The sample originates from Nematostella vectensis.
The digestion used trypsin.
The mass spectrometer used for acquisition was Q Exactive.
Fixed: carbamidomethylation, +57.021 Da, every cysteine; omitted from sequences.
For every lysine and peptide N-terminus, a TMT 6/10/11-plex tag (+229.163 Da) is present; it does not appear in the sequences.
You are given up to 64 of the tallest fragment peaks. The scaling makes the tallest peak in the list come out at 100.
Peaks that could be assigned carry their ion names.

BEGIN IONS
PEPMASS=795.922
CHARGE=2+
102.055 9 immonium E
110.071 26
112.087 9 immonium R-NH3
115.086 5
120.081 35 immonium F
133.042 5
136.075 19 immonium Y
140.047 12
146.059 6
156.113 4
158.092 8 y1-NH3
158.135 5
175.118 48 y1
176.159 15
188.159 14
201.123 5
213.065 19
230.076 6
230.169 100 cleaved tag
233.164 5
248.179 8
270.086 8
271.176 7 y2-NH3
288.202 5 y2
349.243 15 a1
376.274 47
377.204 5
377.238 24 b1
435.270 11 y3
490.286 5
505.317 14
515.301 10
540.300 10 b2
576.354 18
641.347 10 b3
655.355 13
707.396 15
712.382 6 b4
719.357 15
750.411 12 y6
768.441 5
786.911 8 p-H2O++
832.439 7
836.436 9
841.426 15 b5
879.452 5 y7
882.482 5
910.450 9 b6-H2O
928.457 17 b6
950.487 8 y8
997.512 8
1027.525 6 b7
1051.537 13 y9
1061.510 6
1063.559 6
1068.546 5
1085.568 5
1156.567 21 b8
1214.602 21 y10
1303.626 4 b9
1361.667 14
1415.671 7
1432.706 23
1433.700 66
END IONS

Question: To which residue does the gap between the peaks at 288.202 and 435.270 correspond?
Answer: The separation is 147.068, consistent with phenylalanine (F) at residue mass 147.068.

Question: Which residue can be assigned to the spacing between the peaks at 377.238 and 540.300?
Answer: Gap of 163.062 observed, consistent with residue mass 163.063 for tyrosine (Y).

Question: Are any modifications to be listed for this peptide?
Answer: Modifications to report: none.

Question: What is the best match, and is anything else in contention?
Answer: FYTAESVEFLR
Reliability: 99%
Other possibilities: none

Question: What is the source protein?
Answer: Cullin-1 (NEMVEDRAFT_v1g189228, A7SFF7), residues 237 to 247.

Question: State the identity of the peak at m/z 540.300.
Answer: At m/z 540.300: b2, corresponding to the first 2 residues (FY), charge 1+.